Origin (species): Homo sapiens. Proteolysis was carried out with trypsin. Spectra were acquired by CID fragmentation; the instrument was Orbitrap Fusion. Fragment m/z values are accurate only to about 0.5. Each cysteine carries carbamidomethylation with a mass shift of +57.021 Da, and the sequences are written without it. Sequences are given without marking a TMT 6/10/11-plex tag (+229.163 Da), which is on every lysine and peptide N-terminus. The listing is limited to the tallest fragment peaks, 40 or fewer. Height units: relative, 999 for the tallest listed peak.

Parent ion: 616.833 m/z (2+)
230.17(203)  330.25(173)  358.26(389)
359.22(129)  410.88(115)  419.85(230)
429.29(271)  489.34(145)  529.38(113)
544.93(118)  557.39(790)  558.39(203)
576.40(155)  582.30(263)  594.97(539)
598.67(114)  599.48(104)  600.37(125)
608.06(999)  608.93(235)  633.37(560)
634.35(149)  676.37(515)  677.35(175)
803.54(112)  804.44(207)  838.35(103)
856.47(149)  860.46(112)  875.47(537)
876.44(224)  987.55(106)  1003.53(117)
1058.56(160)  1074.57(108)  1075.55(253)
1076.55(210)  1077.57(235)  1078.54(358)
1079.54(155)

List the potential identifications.
1. QAQPTTMAR (prob. 0.99)

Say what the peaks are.
- 330.25: a(1)
- 358.26: b(1)
- 429.29: b(2)
- 529.38: a(3)
- 557.39: b(3)
- 558.39: b(3) 13C
- 608.06: p-18^2+
- 676.37: y(6)
- 677.35: y(6) 13C
- 804.44: y(7)
- 856.47: b(6)
- 875.47: y(8)
- 876.44: y(8) 13C
- 987.55: b(7)
- 1058.56: b(8)